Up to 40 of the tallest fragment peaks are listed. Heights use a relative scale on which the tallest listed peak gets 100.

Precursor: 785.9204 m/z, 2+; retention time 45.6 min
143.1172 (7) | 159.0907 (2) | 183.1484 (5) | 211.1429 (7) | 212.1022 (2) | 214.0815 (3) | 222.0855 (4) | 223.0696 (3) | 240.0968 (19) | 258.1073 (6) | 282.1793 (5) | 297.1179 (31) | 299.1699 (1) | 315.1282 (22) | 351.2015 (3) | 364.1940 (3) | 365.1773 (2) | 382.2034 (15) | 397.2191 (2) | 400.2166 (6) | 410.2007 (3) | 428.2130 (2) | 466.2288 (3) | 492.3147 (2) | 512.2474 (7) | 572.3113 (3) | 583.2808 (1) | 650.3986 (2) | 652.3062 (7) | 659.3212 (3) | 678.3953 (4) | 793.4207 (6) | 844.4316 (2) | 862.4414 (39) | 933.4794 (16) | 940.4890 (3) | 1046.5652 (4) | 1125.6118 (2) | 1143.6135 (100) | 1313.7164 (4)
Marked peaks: [(159.0907, "W immonium"), (183.1484, "int. IP-CO"), (211.1429, "int. IP"), (240.0968, "b2-H2O"), (258.1073, "b2"), (282.1793, "int. PLA"), (297.1179, "b3-H2O"), (299.1699, "int. QGI"), (315.1282, "b3"), (351.2015, "y3"), (397.2191, "int. PLW"), (400.2166, "a4"), (410.2007, "b4-H2O"), (428.2130, "b4"), (466.2288, "y4"), (492.3147, "int. PLAPL"), (512.2474, "int. PLWD"), (572.3113, "y10²⁺"), (652.3062, "y5"), (678.3953, "int. PLAPLW"), (844.4316, "y7-H2O"), (862.4414, "y7"), (933.4794, "y8"), (1046.5652, "y9"), (1125.6118, "y10-H2O"), (1143.6135, "y10"), (1313.7164, "y12")]
Matches:
- EQGIPLAPLWDFGK (90%)
Modifications: none | Neutral mass: 1569.826 Da | Peptide ends: one end was not made by the enzyme

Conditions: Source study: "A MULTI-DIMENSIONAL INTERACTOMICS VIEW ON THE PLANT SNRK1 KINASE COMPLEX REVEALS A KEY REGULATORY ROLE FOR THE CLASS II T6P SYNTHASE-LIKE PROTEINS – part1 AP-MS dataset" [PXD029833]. Sample source (organism): Arabidopsis thaliana. Proteins were proteolysed with trypsin.